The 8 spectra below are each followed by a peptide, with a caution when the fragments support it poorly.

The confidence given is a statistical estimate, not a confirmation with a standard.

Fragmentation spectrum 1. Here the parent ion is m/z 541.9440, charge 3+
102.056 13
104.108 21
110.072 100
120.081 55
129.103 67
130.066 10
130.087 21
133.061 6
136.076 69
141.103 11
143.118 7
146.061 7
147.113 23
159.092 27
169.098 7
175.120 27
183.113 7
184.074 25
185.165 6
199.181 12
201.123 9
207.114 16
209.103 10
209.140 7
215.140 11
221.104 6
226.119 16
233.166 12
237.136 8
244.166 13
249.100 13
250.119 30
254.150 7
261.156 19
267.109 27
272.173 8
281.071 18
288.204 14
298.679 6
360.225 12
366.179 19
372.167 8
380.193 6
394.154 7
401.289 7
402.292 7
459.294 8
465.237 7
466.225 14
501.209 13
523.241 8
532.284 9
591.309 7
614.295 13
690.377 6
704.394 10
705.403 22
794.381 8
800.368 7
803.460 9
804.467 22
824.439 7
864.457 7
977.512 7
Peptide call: YAHEIWVEHVVNK
ID confidence: 90%
Elemental formula: C76H110N20O20
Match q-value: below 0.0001
From protein: Mitochondrial genome maintenance protein MGM101 (NCU05517, Q7S6S2)
Position in protein: 303-315
Neutral mass: 1622.810 Da
Residues whose order the peaks leave open: Y1-H3, V7-E8
Marked peaks:
mz,ion
102.056,immonium E
110.072,immonium H
129.103,y1-H2O
130.087,y1-NH3
136.076,immonium Y
147.113,y1
159.092,immonium W
207.114,a2
261.156,y2
298.679,y5²⁺
360.225,y3
366.179,internal VEH
372.167,b3
380.193,internal HEI
459.294,y4
501.209,b4
614.295,b5
800.368,b6

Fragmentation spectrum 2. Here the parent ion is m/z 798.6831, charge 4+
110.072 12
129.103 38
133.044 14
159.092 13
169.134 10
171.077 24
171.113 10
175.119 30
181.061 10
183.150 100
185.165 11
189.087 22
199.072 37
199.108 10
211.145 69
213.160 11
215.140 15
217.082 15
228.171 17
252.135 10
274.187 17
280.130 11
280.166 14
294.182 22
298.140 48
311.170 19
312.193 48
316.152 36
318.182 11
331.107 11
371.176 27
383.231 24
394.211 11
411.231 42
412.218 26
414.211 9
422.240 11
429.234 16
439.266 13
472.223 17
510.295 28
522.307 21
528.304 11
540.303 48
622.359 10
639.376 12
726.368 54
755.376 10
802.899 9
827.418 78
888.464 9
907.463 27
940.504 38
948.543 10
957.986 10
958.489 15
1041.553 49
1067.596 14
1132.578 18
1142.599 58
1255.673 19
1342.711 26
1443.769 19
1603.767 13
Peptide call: ESVLVKPVNTPITPLC(cam)TSLTTLTWEHVR
ID confidence: 99%
Elemental formula: C143H235N37O43S
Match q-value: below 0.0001
From protein: RNA binding protein (NCU06684, V5ILH6)
Position in protein: 56-83
Neutral mass: 3190.703 Da
Residues whose order the peaks leave open: E1-S2, K6-T10, P11-I12, P14-L15, W24-H26
Marked peaks:
mz,ion
110.072,immonium H
133.044,immonium C(cam)
159.092,immonium W
171.113,internal TP-CO
175.119,y1
183.150,internal PI-CO
185.165,internal VL-CO
189.087,a2
199.072,b2-H2O
199.108,internal TP
211.145,internal PI
213.160,internal VL
215.140,internal IT
217.082,b2
228.171,internal VK
274.187,y2
294.182,internal TPI-H2O
298.140,b3-H2O
311.170,internal PVN
312.193,internal TPI
316.152,b3
371.176,internal PLC(cam)
411.231,b4-H2O
412.218,internal PVNT
414.211,y6²⁺
429.234,b4
439.266,internal KPVN
472.223,internal TPLC(cam)
510.295,b5-H2O
528.304,b5
622.359,internal PVNTPI
639.376,b12²⁺
726.368,y5
827.418,y6
907.463,y15²⁺
940.504,y7
948.543,b9-H2O
957.986,y16²⁺
958.489,y16²⁺+i
1041.553,y8
1067.596,b10
1142.599,y9
1255.673,y10
1342.711,y11
1443.769,y12
1603.767,y13

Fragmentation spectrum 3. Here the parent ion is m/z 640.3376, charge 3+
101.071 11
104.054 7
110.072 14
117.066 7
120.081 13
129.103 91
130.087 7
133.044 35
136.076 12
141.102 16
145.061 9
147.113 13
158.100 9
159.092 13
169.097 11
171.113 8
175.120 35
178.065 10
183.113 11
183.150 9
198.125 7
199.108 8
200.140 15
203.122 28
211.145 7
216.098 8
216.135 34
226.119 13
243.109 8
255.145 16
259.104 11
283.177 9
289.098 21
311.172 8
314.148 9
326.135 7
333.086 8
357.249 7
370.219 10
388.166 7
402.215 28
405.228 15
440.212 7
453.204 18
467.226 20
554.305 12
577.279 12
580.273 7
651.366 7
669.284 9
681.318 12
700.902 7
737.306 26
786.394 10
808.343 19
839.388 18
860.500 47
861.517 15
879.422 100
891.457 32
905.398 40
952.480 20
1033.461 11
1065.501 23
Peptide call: MVC(cam)QVGGQAKPQVFLTR
ID confidence: 90%
Elemental formula: C83H139N25O23S2
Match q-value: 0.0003
From protein: Nudix hydrolase domain-containing protein (NCU09154, Q7S0Z0)
Position in protein: 119-135
Neutral mass: 1917.991 Da
Residues whose order the peaks leave open: M1-Q4, G6-K10, P11-T16
Marked peaks:
mz,ion
101.071,immonium Q
104.054,immonium M
120.081,immonium F
133.044,immonium C(cam)
175.120,y1
203.122,a2
651.366,y12²⁺
700.902,y13²⁺
860.500,y7

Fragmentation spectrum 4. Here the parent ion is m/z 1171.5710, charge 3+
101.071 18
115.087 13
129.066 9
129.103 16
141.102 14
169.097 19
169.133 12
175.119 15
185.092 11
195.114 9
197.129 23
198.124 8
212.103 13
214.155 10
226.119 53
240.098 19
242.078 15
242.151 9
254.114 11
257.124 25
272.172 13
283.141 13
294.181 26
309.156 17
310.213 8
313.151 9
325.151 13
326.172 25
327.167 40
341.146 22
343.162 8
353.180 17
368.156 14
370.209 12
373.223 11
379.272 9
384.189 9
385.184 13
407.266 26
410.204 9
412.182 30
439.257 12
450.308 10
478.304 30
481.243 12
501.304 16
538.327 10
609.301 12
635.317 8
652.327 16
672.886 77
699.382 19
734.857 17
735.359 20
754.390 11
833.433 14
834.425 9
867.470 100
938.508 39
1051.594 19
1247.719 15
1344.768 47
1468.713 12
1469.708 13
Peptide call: DGS(ph)VAPSTITNFTETPQPSSAPPVLAPAPTQPTR
ID confidence: 50%
Next best: DGSVAPS(ph)TITNFTETPQPSSAPPVLAPAPTQPTR - 15%; DGSVAPST(ph)ITNFTETPQPSSAPPVLAPAPTQPTR - 10%; DGSVAPSTIT(ph)NFTETPQPSSAPPVLAPAPTQPTR - 5%
Neutral mass: 3511.691 Da
Marked peaks for the first candidate:
mz,ion
101.071,immonium Q
175.119,y1
242.078,b3-H3PO4
294.181,internal PPV
309.156,internal TPQ-H2O
310.213,internal PVL
313.151,internal QPS
327.167,internal TPQ
341.146,b4-H3PO4
343.162,internal PSSA
373.223,y3
407.266,internal PPVL
410.204,internal PQPS
412.182,b5-H3PO4
478.304,internal PPVLA
672.886,y13²⁺
699.382,y6
867.470,y8
938.508,y9
1051.594,y10
1247.719,y12
1344.768,y13

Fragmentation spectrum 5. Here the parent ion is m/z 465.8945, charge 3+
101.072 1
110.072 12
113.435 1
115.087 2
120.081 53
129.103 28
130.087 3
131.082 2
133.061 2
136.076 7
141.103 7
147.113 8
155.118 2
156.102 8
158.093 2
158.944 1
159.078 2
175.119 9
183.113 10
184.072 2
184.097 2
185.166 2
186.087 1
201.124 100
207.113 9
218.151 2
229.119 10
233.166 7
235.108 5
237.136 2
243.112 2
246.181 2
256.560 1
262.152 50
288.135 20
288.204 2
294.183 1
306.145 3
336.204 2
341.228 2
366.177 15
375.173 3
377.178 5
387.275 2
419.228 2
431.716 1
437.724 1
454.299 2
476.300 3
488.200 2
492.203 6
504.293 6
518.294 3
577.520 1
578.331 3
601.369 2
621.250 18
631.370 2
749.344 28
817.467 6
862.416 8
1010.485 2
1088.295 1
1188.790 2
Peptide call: DIASFIKEDDSR
ID confidence: 99%
Elemental formula: C59H94N16O23
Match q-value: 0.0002
From protein: 3-isopropylmalate dehydratase (leu-2, Q7RZ87)
Position in protein: 81-92
Neutral mass: 1394.662 Da
Residues whose order the peaks leave open: D1-I2, A3-F5
Marked peaks:
mz,ion
120.081,immonium F
131.082,internal AS-CO
158.093,y1-NH3
159.078,internal AS
175.119,y1
201.124,a2
207.113,internal SF-CO
229.119,b2
235.108,internal SF
262.152,y2
288.135,internal ASF-H2O
306.145,internal ASF
375.173,y6²⁺
377.178,y3
419.228,internal IASF
431.716,y7²⁺
488.200,internal KEDD
492.203,y4
518.294,internal FIKE
621.250,y5
749.344,y6
862.416,y7

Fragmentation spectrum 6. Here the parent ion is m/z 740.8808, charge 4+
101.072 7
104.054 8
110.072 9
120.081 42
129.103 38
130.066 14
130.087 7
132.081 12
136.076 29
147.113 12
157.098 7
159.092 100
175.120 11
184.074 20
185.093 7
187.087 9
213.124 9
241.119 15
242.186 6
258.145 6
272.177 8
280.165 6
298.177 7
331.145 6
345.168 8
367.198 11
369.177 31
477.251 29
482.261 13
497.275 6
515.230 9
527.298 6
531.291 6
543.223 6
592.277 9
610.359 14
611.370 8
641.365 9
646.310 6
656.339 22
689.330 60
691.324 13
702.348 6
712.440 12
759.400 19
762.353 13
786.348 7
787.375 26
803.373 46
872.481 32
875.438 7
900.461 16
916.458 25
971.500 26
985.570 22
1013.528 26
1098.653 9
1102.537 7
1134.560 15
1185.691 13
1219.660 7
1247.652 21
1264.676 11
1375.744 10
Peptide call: QRIEEMLAYLKPEQLW(ox)INPDC(cam)GLK
ID confidence: 50%
Next best: QRIEEMLAYLKP(ox)EQLWINPDC(cam)GLK - 45%
From protein: 5-methyltetrahydropteroyltriglutamate--homocysteine S-methyltransferase (met-8, Q1K5P6)
Position in protein: 717-740
Neutral mass: 2959.494 Da
Marked peaks for the first candidate:
mz,ion
101.072,a1
104.054,immonium M
129.103,y1-H2O
130.087,y1-NH3
136.076,immonium Y
147.113,y1
159.092,immonium W
242.186,y2-H2O
331.145,internal C(cam)GL
345.168,y6²⁺
477.251,y4
527.298,b4
543.223,internal PDC(cam)GL
592.277,y5
656.339,b5
689.330,y6
786.348,y7-NH3
787.375,b6
803.373,y7
900.461,b7
916.458,y8
971.500,b8
1134.560,b9
1219.660,a10
1247.652,b10
1375.744,b11

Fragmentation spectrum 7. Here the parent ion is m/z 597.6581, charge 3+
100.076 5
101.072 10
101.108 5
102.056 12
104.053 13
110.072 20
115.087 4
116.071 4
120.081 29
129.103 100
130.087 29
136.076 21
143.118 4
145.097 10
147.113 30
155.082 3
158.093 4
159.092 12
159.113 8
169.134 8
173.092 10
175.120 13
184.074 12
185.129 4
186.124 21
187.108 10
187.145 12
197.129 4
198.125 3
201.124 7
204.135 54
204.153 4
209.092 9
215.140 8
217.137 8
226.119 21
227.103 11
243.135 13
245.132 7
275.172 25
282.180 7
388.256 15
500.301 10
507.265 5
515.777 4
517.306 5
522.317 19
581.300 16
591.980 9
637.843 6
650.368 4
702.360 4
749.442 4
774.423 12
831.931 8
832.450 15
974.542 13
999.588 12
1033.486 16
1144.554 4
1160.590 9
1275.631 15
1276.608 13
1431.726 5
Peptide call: KDYWRPLAMIELAGK
ID confidence: 99%
Elemental formula: C83H131N21O21S
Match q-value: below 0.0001
From protein: Large ribosomal subunit protein mL67 (mhr1, Q7RYM5)
Position in protein: 128-142
Neutral mass: 1789.952 Da
Residues whose order the peaks leave open: Y3-L7
Marked peaks:
mz,ion
101.108,a1
102.056,immonium E
104.053,immonium M
129.103,y1-H2O
130.087,y1-NH3
136.076,immonium Y
147.113,y1
159.092,immonium W
185.129,internal LA
186.124,y2-H2O
187.108,y2-NH3
204.135,y2
215.140,internal IE-CO
217.137,internal MI-CO
226.119,b2-H2O
227.103,b2-NH3
243.135,internal IE
245.132,internal MI
275.172,y3
282.180,internal PLA
388.256,y4
507.265,b8-NH3²⁺
515.777,b8²⁺
517.306,y5
581.300,b9²⁺
591.980,p-NH3³⁺
637.843,b10²⁺
702.360,b11²⁺
774.423,y13²⁺
831.931,y14²⁺
832.450,y8
1144.554,b9-NH3

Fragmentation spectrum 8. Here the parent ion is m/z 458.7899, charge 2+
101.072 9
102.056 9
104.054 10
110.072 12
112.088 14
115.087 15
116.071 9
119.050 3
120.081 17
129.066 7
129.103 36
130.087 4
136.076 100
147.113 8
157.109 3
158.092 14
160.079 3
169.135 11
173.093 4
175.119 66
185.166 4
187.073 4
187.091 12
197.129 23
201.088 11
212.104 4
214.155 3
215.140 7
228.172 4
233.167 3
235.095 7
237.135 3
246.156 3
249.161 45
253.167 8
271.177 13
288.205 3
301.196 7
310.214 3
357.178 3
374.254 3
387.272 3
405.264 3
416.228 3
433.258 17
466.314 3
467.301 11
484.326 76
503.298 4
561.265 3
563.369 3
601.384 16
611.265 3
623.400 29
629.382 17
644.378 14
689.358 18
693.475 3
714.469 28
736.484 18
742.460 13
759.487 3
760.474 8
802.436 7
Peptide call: YLRPVLR
ID confidence: 98%
Elemental formula: C43H73N13O9
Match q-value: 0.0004
From protein: Acetyl-CoA carboxylase (NCU08535, Q7SBL5)
Position in protein: 996-1002
Neutral mass: 915.565 Da
Residues whose order the peaks leave open: Y1-R3
Marked peaks:
mz,ion
112.088,immonium R-NH3
136.076,immonium Y
157.109,y1-H2O
158.092,y1-NH3
169.135,internal PV-CO
175.119,y1
197.129,internal PV
249.161,a2
271.177,y2-NH3
288.205,y2
310.214,internal PVL
387.272,y3
405.264,a3
416.228,b3-NH3
433.258,b3
466.314,y4-H2O
467.301,y4-NH3
484.326,y4
601.384,a5
623.400,y5-NH3
629.382,b5
714.469,a6
736.484,y6-NH3
742.460,b6

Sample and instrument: This sample is of Neurospora crassa origin. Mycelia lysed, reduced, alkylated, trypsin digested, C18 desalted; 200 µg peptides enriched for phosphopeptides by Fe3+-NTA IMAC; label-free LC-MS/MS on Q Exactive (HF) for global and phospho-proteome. The digest was prepared with trypsin.